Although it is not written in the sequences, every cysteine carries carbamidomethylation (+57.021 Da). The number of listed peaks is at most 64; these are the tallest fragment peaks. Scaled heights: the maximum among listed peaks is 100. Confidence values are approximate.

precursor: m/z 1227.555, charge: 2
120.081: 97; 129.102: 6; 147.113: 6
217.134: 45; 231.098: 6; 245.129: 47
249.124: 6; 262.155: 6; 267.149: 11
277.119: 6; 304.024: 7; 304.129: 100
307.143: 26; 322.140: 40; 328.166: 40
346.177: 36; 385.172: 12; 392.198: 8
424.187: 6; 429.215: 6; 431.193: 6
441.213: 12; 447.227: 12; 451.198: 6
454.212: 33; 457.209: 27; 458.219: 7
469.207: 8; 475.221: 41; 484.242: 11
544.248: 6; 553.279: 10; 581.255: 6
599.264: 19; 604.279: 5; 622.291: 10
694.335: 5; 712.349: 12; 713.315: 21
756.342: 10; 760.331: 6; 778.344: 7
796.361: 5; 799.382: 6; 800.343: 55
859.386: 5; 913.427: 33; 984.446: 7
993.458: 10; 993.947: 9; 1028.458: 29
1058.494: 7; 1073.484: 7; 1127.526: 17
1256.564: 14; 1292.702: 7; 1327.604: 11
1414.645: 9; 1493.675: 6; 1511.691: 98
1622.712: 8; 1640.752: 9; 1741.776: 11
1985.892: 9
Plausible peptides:
- SSFFPFTEPSAEVDISCVFCK (0.99)
Molecular formula: C111H160N24O35S2; Cleavages seen: 16 of 20; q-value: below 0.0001; Protein: Phenylalanine--tRNA ligase alpha subunit (pheS, A0AAI8MMT2); Protein positions: 243-263; Neutral mass: 2453.095 Da
Peak identities: 304.129 = b3-H2O; 1511.691 = y13; 120.081 = Imm-F; 800.343 = y6; 245.129 = int. FP; 217.134 = int. FP-CO; 475.221 = int. PFTE; 322.140 = b3; 328.166 = int. PFT-H2O; 346.177 = int. PFT; 913.427 = y7; 454.212 = y3; 1028.458 = y8; 307.143 = y2; 713.315 = y5; 599.264 = int. PSAEVD; 1127.526 = b10; 1256.564 = y10; 441.213 = a4; 385.172 = int. EPSA; 1741.776 = b16; 484.242 = int. PSAEV; 1327.604 = b12; 553.279 = y4; 993.458 = y17++; 756.342 = y13++; 1985.892 = y17; 1414.645 = y12; 1640.752 = y14; 392.198 = int. FFP; 469.207 = b4; 1622.712 = y14-H2O; 1058.494 = y18-NH3++; 984.446 = y17-H2O++; 1493.675 = y13-H2O; 249.124 = int. FT; 451.198 = b4-H2O; 147.113 = y1; 129.102 = y1-H2O; 231.098 = int. TE; 796.361 = b7-H2O

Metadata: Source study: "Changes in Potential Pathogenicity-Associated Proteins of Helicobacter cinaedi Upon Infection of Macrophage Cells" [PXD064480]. Organism: Helicobacter cinaedi CCUG 18818 = ATCC BAA-847. Sample details: strain: ATCC BAA-847. The digest was prepared with trypsin. The measurements were made on Q Exactive HF.